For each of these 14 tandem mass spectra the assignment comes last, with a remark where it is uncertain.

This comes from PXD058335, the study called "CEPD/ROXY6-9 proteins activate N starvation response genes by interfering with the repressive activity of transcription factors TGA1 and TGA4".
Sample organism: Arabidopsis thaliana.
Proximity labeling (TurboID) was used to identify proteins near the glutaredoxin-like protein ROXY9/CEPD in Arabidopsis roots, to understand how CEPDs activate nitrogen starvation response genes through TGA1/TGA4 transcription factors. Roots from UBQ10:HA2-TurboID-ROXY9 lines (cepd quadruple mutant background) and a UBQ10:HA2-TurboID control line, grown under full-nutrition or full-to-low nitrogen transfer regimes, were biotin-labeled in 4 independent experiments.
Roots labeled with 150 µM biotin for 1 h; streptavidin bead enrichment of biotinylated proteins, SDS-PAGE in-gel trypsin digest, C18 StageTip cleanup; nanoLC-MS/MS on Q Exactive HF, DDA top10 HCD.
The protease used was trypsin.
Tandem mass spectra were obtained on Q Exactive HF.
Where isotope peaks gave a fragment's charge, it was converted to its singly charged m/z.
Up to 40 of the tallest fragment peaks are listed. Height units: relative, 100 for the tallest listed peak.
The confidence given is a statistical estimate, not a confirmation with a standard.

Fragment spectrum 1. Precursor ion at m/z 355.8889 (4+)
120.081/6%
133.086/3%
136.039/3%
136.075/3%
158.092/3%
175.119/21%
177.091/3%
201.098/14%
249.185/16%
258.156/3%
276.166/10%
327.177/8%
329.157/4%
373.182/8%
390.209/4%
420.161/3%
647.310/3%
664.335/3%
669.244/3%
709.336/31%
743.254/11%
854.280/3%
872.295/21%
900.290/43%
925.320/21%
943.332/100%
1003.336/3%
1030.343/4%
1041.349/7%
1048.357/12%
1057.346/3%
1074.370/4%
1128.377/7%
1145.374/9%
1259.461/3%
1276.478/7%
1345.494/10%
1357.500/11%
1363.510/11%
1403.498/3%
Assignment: GSFYFMEMNTR + a calcium ion in place of two protons (+37.947 Da) (site open)
Posterior probability: 90%
Annotation:
y(1) +R	175.119
y(2) +T	276.166
y(3) +N	390.209
y(9)	1276.478
y(10) +S	1363.510
b(7)	900.290
b(9) +MN	1145.374
y(1)-NH3	158.092
y(2)-H2O	258.156
y(3)-NH3	373.182
y(9)-NH3	1259.461
y(10)-H2O	1345.494
a(7)	872.295
imm(F)	120.081
imm(Y)	136.075

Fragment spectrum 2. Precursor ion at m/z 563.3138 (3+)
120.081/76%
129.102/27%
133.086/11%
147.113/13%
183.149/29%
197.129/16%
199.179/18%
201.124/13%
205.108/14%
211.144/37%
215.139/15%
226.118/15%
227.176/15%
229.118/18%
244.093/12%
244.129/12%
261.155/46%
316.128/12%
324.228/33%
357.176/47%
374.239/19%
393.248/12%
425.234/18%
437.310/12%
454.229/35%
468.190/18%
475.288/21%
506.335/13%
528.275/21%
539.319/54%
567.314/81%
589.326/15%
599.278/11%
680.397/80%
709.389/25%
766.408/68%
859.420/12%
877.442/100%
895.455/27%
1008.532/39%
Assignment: LDQPIILT[Formyl]GFSTLNK
Posterior probability: 90%
Share of listed intensity explained: 87%; Bond coverage: 12 of 14; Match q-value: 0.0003
Annotation:
y(1) +K	147.113
y(2) +N	261.155
y(3) +L	374.239
y(4) +T	475.288
y(6) +FS	709.389
y(7) +G	766.408
y(8) +T[Formyl]	895.455
y(9) +L	1008.532
b(2) +LD	229.118
b(3) +Q	357.176
b(4) +P	454.229
b(5) +I	567.314
b(6) +I	680.397
y(1)-H2O	129.102
y(2)-NH3	244.129
y(8)-H2O	877.442
a(2)	201.124
a(5)	539.319
int(PI-CO)	183.149
int(TL-H2O)	197.129
int(II-CO)	199.179
int(PI)	211.144
int(TL)	215.139
int(QP)	226.118
int(II)	227.176
int(DQ)	244.093
int(PII)	324.228
int(PIIL)	437.310
imm(F)	120.081

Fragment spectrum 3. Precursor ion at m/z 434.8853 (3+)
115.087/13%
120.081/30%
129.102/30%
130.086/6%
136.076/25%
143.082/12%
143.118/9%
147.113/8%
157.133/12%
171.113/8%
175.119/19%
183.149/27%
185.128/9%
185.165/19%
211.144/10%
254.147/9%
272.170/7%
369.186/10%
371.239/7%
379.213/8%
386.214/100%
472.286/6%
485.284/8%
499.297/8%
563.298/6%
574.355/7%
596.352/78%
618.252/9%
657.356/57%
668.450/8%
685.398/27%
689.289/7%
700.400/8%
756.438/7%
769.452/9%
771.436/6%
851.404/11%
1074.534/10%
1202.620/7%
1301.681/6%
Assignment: AAYGN[Deamidated]GTAPIPNR
Posterior probability: 85%
Share of listed intensity explained: 48%; Bond coverage: 5 of 12; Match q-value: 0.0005
Annotation:
y(1) +R	175.119
y(3) +PN	386.214
y(4) +I	499.297
y(5) +P	596.352
b(2) +AA	143.082
y(3)-NH3	369.186
b(7)-H2O	618.252
b(8)-H2O	689.289
a(2)	115.087
int(PI-CO)	183.149
int(PI)	211.144
imm(Y)	136.076

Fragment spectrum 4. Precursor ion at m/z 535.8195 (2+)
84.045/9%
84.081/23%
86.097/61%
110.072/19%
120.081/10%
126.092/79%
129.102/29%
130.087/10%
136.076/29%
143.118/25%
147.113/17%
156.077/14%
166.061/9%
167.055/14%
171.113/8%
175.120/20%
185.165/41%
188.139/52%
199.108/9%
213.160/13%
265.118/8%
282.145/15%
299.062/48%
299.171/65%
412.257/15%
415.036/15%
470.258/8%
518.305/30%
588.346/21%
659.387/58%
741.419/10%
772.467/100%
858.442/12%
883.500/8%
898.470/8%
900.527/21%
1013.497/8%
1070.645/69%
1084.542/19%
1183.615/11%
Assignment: not identified

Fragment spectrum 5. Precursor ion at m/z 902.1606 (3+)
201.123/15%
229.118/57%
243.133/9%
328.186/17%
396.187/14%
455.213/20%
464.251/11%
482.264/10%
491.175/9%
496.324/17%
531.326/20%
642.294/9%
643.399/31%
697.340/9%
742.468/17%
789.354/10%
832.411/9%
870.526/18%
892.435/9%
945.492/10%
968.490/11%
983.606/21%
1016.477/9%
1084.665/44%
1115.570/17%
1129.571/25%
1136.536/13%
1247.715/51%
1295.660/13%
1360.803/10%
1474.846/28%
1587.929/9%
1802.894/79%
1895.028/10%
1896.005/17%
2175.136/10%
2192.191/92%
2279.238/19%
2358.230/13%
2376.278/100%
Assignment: LDVPSPSIC[Carbamidomethyl]FLNLYTLQVFHVLK at M+1
Posterior probability: 99%
Share of listed intensity explained: 63%; Bond coverage: 15 of 22; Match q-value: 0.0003
Annotation:
y(4)	496.324
y(5) +F	643.399
y(6) +V	742.468
y(7) +Q	870.526
y(8) +L	983.606
y(9) +T	1084.665
y(10) +Y	1247.715
y(11) +L	1360.803
y(12) +N	1474.846
y(13) +L	1587.929
y(15) +C[Carbamidomethyl]F	1895.028
y(18) +PSI	2192.191
y(19) +S	2279.238
y(20) +P	2376.278
b(2) +LD	229.118
b(3) +V	328.186
a(2)	201.123
int(PSPSI)	482.264
int(PSPSIC[Carbamidomethyl])	642.294

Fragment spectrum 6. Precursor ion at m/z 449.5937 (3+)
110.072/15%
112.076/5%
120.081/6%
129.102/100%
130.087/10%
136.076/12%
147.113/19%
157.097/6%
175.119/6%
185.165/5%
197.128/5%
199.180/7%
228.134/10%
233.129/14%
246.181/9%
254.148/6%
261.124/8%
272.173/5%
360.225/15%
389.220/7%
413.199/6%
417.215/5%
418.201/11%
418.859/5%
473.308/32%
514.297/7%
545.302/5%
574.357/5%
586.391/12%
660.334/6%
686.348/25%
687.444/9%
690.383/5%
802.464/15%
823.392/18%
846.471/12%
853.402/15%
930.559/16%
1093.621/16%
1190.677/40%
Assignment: [Formyl]-KPYKDTLINVK
Posterior probability: 90%
Share of listed intensity explained: 70%; Bond coverage: 10 of 10; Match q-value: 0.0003
Annotation:
y(1) +K	147.113
y(2) +V	246.181
y(3) +N	360.225
y(4) +I	473.308
y(5) +L	586.391
y(6) +T	687.444
y(7) +D	802.464
y(8) +K	930.559
y(9) +Y	1093.621
y(10) +P	1190.677
b(1) +[Formyl]-K	157.097
b(2) +P	254.148
b(3) +Y	417.215
b(4) +K	545.302
b(5) +D	660.334
y(1)-NH3	130.087
a(1)	129.102
a(3)	389.220
int(IN)	228.134
int(PY-CO)	233.129
int(PY)	261.124
imm(Y)	136.076

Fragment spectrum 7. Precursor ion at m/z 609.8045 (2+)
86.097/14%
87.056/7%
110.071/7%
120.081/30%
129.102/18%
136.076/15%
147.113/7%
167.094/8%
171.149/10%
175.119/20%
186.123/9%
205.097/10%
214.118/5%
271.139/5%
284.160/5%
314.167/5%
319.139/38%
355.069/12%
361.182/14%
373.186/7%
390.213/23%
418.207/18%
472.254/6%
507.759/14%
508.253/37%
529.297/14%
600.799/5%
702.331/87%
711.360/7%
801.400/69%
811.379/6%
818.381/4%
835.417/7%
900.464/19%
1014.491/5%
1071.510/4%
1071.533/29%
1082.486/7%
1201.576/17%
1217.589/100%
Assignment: FGNVVH[Carbamidomethyl]FGER
Posterior probability: 75%
Annotation:
y(1) +R	175.119
y(3) +GE	361.182
y(4) +F	508.253
y(5) +H[Carbamidomethyl]	702.331
y(6) +V	801.400
y(7) +V	900.464
y(8)^2 +N	507.759
y(9) +G	1071.533
b(2) +FG	205.097
b(3) +N	319.139
b(4) +V	418.207
b(6) +VH[Carbamidomethyl]	711.360
a(4)	390.213
p-H2O^2	600.799
int(NV-CO)	186.123
int(NV)	214.118
int(GNV)	271.139
imm(N)	87.056
imm(H)	110.071
imm(F)	120.081

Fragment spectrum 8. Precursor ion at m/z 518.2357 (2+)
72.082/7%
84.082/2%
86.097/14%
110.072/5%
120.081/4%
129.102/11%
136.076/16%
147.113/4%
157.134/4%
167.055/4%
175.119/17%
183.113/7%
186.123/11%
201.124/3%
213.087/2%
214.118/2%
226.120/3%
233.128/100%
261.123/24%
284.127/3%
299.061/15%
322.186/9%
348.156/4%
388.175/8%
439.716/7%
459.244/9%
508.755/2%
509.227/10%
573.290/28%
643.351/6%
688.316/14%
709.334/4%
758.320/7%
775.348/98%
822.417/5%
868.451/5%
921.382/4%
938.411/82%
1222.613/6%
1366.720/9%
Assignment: PYSDNHFR
Posterior probability: 99%
Share of listed intensity explained: 76%; Bond coverage: 7 of 7; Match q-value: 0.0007; Peptide ends: one end was not made by the enzyme
Annotation:
y(1) +R	175.119
y(2) +F	322.186
y(3) +H	459.244
y(4) +N	573.290
y(5) +D	688.316
y(6) +S	775.348
y(6)^2	388.175
y(7) +Y	938.411
b(2) +PY	261.123
b(3) +S	348.156
y(6)-NH3	758.320
y(7)-NH3	921.382
a(2)	233.128
p-H2O^2	509.227
imm(H)	110.072
imm(F)	120.081
imm(Y)	136.076

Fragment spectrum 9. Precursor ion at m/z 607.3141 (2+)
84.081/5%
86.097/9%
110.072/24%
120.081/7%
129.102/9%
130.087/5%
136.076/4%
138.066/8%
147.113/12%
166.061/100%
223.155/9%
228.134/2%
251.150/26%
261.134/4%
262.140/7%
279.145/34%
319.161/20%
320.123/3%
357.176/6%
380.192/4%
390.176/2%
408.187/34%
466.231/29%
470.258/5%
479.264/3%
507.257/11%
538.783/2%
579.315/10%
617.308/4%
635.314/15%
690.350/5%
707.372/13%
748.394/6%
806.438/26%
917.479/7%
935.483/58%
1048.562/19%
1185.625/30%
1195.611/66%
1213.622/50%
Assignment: [Formyl]-HIEVQIFGDK
Posterior probability: 90%
Share of listed intensity explained: 84%; Bond coverage: 9 of 9; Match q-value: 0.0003
Annotation:
y(1) +K	147.113
y(2) +D	262.140
y(3) +G	319.161
y(4) +F	466.231
y(5) +I	579.315
y(6) +Q	707.372
y(7) +V	806.438
y(8) +E	935.483
y(9) +I	1048.562
b(1) +[Formyl]-H	166.061
b(2) +I	279.145
b(3) +E	408.187
b(4) +V	507.257
b(5) +Q	635.314
b(6) +I	748.394
y(1)-H2O	129.102
y(1)-NH3	130.087
y(6)-NH3	690.350
y(8)-H2O	917.479
b(2)-H2O	261.134
b(3)-H2O	390.176
b(5)-H2O	617.308
a(1)	138.066
a(2)	251.150
a(3)	380.192
a(4)	479.264
p	1213.622
int(VQ)	228.134
int(FGD)	320.123
int(EVQ)	357.176
int(IEVQ)	470.258
imm(K-NH3)	84.081
imm(L/I)	86.097
imm(H)	110.072
imm(F)	120.081

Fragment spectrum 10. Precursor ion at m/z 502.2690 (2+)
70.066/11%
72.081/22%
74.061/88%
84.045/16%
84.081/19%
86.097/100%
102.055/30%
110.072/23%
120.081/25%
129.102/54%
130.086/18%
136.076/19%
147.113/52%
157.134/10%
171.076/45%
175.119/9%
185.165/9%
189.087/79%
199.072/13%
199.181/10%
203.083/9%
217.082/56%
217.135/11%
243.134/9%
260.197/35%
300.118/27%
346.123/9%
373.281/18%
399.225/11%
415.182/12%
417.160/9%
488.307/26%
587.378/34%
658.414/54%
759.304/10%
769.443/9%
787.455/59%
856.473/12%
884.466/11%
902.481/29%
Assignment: TS[Formyl]EAVDILK
Posterior probability: 90%
Share of listed intensity explained: 78%; Bond coverage: 8 of 8; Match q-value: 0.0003
Annotation:
y(1) +K	147.113
y(2) +L	260.197
y(3) +I	373.281
y(4) +D	488.307
y(5) +V	587.378
y(6) +A	658.414
y(7) +E	787.455
y(8) +S[Formyl]	902.481
b(2) +TS[Formyl]	217.082
b(3) +E	346.123
b(4) +A	417.160
y(1)-H2O	129.102
y(1)-NH3	130.086
y(7)-H2O	769.443
y(8)-H2O	884.466
b(2)-H2O	199.072
a(1)	74.061
a(2)	189.087
int(AVDI)	399.225
int(S[Formyl]EAV)	415.182
imm(V)	72.081
imm(E-H2O)	84.045
imm(K-NH3)	84.081
imm(L/I)	86.097
imm(E)	102.055

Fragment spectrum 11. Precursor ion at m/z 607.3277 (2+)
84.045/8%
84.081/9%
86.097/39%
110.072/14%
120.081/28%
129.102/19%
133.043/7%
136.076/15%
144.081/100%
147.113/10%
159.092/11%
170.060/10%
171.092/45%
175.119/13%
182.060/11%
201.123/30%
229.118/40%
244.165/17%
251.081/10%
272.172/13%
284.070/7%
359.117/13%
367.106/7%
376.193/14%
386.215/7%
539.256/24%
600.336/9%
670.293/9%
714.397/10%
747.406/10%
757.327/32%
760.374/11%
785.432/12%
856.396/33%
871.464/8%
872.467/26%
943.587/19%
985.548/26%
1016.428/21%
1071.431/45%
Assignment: VELSADLVNPR at M+1
Posterior probability: 70%
Annotation:
y(1) +R	175.119
y(2) +P	272.172
y(3) +N	386.215
y(8)	871.464
b(2) +VE	229.118
a(2)	201.123
imm(E-H2O)	84.045
imm(L/I)	86.097
y(8) iso1	872.467

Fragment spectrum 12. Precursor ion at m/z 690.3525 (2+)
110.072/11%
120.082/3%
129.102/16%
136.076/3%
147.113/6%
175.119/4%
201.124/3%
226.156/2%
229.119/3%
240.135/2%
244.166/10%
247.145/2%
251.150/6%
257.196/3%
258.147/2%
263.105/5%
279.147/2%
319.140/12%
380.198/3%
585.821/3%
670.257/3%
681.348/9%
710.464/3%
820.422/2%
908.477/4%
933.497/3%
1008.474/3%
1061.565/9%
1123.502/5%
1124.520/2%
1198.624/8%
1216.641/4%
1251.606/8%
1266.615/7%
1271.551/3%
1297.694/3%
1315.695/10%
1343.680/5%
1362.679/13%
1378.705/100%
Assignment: not identified

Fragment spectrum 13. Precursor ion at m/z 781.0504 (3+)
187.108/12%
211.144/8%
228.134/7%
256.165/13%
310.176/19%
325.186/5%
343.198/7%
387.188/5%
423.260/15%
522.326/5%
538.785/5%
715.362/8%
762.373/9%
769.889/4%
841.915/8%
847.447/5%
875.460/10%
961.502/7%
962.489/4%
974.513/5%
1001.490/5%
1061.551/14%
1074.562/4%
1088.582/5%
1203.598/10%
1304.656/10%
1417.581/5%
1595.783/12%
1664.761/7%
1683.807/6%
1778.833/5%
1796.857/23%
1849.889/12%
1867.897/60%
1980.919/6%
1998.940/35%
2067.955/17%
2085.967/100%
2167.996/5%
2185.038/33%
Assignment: GVVSMANSGPHTN[Deamidated]GSQFFVLYK
Posterior probability: 98%
Share of listed intensity explained: 79%; Bond coverage: 14 of 21; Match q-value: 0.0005
Annotation:
y(2) +YK	310.176
y(3) +L	423.260
y(4) +V	522.326
y(9)	1088.582
y(10) +N[Deamidated]	1203.598
y(11) +T	1304.656
y(13)^2 +PH	769.889
y(14) +G	1595.783
y(15)^2 +S	841.915
y(16) +N	1796.857
y(17) +A	1867.897
y(18) +M	1998.940
y(19) +S	2085.967
y(20) +V	2185.038
b(3) +GVV	256.165
b(4) +S	343.198
y(16)-H2O	1778.833
y(17)-H2O	1849.889
y(18)-H2O	1980.919
y(19)-H2O	2067.955
y(20)-NH3	2167.996
b(4)-H2O	325.186
int(VS)	187.108

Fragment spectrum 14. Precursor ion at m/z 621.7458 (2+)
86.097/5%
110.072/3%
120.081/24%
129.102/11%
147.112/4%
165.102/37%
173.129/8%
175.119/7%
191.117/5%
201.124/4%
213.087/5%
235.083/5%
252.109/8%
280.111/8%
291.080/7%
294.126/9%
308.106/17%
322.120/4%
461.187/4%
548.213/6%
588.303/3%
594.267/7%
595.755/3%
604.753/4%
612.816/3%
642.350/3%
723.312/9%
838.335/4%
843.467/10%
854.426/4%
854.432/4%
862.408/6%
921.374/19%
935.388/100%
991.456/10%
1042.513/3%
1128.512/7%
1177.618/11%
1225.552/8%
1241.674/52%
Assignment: FC[Carbamidomethyl]PDESSAC[Propionamide]R
Posterior probability: 70%
Annotation:
y(1) +R	175.119
y(5)	594.267
y(6) +E	723.312
y(7) +D	838.335
y(8) +P	935.388
y(9)^2 +C[Carbamidomethyl]	548.213
b(2) +FC[Carbamidomethyl]	308.106
a(2)	280.111
int(PD)	213.087
imm(F)	120.081